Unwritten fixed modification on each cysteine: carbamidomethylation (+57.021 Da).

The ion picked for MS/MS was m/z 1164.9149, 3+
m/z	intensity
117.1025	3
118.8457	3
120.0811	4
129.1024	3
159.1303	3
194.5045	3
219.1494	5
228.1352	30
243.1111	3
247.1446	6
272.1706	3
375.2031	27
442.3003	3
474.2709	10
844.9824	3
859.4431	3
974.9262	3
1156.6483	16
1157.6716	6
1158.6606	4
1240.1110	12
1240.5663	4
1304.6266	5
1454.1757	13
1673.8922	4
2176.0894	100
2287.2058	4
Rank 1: VQFVITAQEWDPSFEEALMDNPSLAFVRPR (60%) / other (40%)
What each peak is:
y19: 2176.0894
b2: 228.1352
b3: 375.2031
y10: 1156.6483
b4: 474.2709
int(FV): 247.1446
int(FV-CO): 219.1494
Imm-F: 120.0811
y2: 272.1706

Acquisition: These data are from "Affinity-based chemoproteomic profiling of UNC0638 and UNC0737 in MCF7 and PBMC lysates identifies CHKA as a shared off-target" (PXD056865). The sample derives from Homo sapiens. Conditions of this sample: strain: MCF7; material: whole cell lysate; extract: affinity pull-down on immobilised UNC0965 (biotinylated UNC0638). Proteins were digested with trypsin. Recorded on Q Exactive. The peak lists were processed by MaxQuant, which moves fragments of known charge to their 1+ m/z.